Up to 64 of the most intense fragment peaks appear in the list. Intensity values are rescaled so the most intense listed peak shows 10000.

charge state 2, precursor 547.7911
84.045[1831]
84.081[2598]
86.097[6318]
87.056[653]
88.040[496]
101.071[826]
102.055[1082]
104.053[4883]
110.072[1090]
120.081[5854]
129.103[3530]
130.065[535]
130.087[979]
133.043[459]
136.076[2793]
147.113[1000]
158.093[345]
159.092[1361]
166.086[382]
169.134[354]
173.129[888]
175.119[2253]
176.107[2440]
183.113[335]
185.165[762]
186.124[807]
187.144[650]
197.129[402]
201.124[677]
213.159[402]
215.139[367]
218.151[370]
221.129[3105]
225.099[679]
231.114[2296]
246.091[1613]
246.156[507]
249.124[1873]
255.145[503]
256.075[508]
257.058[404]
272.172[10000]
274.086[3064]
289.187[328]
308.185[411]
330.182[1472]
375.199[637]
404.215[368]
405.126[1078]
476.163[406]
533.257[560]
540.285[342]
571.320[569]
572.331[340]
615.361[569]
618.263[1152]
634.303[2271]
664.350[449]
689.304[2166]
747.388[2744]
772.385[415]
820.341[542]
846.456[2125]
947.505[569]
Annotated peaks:
* 147.11 = y1
* 218.15 = y2
* 289.19 = y3
* 404.22 = y4
* 533.26 = y5
* 634.30 = y6
* 747.39 = y7
* 846.46 = y8
* 947.51 = y9
* 249.12 = b2
* 129.10 = y1-H2O
* 130.09 = y1-NH3
* 201.12 = y2-NH3
* 231.11 = b2-H2O
* 330.18 = b3-H2O
* 221.13 = a2
* 84.05 = imm(E-H2O)
* 84.08 = imm(K-NH3)
* 86.10 = imm(L/I)
* 102.06 = imm(E)
* 120.08 = imm(F)
Top hit: FTVLTES[Formyl]AAK, 0.90
Mods: formylation on S7
Molecular formula: C49H79N11O17
Monoisotopic mass: 1093.5655 Da
Backbone bonds with an ion: 9 of 9
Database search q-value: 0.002

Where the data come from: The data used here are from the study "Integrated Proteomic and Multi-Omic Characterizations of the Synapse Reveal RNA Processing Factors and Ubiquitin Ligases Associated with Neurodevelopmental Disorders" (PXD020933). Species listed for the study: Homo sapiens and Mus musculus. Sample conditions: strain: hiPSC-derived induced neurons; material: induced neurons; time: 3 weeks; extract: postsynaptic density fraction. Cleavage enzyme: trypsin. Instrument used: Q Exactive. Fragmentation used: HCD.